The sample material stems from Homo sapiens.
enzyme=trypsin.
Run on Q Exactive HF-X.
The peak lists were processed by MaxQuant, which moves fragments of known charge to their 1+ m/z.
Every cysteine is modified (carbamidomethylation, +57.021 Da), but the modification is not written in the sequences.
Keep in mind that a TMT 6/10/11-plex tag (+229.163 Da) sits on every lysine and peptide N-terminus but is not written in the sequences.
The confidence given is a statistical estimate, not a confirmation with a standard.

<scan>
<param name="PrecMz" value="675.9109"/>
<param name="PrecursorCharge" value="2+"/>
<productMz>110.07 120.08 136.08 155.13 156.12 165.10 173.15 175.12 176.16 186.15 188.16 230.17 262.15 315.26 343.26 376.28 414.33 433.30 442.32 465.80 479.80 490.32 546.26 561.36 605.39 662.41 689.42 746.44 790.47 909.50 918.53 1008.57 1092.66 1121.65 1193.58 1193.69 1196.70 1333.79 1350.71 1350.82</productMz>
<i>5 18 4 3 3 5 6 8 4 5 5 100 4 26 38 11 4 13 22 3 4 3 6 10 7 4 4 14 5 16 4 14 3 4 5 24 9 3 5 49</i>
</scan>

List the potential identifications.
IVYGQQGK
Match probability: 99%

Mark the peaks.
{"immonium Y": 136.08, "whole tag": 230.17, "a1": 315.26, "b1": 343.26, "y1": 376.28, "a2": 414.33, "y2": 433.30, "b2": 442.32, "y3": 561.36, "b3": 605.39, "b4": 662.41, "y4": 689.42, "y5": 746.44, "b5": 790.47, "y6": 909.50, "b6": 918.53, "y7": 1008.57, "prec": 1350.82}

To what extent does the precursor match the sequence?
From the calculated m/z, 675.9109, an error of 0.0 ppm follows.

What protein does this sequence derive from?
BRCA2-interacting transcriptional repressor EMSY (EMSY, Q7Z589), residues 656 to 663.